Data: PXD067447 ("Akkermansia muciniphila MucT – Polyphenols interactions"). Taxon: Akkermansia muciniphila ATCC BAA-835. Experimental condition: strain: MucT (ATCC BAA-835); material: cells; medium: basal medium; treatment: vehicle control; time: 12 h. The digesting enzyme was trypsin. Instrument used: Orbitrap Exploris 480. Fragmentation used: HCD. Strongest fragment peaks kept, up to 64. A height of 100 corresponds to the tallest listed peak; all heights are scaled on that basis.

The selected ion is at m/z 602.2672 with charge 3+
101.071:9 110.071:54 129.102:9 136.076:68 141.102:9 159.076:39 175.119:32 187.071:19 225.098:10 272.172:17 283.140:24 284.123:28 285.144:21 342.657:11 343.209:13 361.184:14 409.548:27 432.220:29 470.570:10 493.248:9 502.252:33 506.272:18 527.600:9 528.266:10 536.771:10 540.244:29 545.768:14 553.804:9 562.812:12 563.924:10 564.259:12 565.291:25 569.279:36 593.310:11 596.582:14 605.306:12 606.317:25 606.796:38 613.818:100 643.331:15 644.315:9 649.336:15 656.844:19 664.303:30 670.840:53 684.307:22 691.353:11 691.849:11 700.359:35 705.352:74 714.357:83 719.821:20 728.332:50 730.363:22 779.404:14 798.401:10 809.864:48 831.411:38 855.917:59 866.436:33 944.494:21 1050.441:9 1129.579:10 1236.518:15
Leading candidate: DAYQDSRDAVDHAADR 0.99
Mods: none | Error: +1.4 ppm | Intensity explained: 38% | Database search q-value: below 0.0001 | Neutral mass: 1803.780 Da | Order not shown by the fragments: S6-V10, A14-D15
Peak identities: 101.07: imm(Q), 110.07: imm(H), 136.08: imm(Y), 159.08: a2, 175.12: y1, 187.07: b2, 285.14: y5++, 342.66: y6++, 361.18: y3, 432.22: y4, 540.24: y14+++, 563.92: y15+++, 564.26: y15+++ 13C, 569.28: y5, 606.80: y11++, 664.30: y12++, 684.31: y6, 719.82: y13-NH3++, 728.33: y13++, 809.86: y14++, 1236.52: b11